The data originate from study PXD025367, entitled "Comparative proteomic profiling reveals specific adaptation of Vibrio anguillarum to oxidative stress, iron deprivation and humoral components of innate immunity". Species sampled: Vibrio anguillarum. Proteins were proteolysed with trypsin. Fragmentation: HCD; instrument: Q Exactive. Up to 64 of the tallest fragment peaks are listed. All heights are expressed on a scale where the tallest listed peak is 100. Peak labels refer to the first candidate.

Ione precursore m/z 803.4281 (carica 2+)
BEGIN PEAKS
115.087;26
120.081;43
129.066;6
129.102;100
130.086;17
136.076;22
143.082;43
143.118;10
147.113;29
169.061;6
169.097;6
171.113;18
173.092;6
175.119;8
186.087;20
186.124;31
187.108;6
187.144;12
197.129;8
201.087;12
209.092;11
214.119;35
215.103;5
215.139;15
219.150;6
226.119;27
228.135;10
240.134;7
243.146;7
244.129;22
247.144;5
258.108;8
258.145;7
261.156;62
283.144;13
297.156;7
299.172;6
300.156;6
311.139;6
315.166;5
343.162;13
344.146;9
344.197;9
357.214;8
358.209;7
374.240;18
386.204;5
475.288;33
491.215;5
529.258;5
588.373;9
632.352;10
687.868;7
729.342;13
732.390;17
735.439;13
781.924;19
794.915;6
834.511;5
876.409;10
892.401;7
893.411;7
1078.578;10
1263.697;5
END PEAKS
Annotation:
115.087  a1
120.081  F immonium
129.102  y1-H2O
130.086  y1-NH3
143.082  b1
147.113  y1
173.092  int. AE-CO
186.124  a2
187.144  int. IT-CO
197.129  int. IT-H2O
201.087  int. AE
214.119  b2
215.139  int. IT
219.150  int. VF-CO
228.135  int. LN
243.146  y2-H2O
244.129  y2-NH3
247.144  int. VF
258.108  int. AEG
261.156  y2
315.166  a3
343.162  b3
344.146  int. DEV
357.214  y3-NH3
374.240  y3
386.204  int. AEGK
475.288  y4
491.215  int. DEVF
588.373  y5
632.352  y11(2+)
687.868  y12-H2O(2+)
732.390  y13(2+)
735.439  y6
794.915  prec-NH3(2+)
834.511  y7
1078.578  y9
1263.697  y11
Top candidate: [Carbamyl]-VAEGKDEVFITLNK (prob. 0.90)
Mods: carbamylation on the N-terminus | Monoisotopic mass: 1604.8410 Da | Explained intensity: 71% | Backbone bonds with an ion: 11 of 13 | Protein: DNA-directed RNA polymerase subunit alpha (rpoA, A0A191W6H6) | Location: 92-105 | Precursor neutral mass: 1604.842 Da | Stretches of unproven order: G4-K5, D6-E7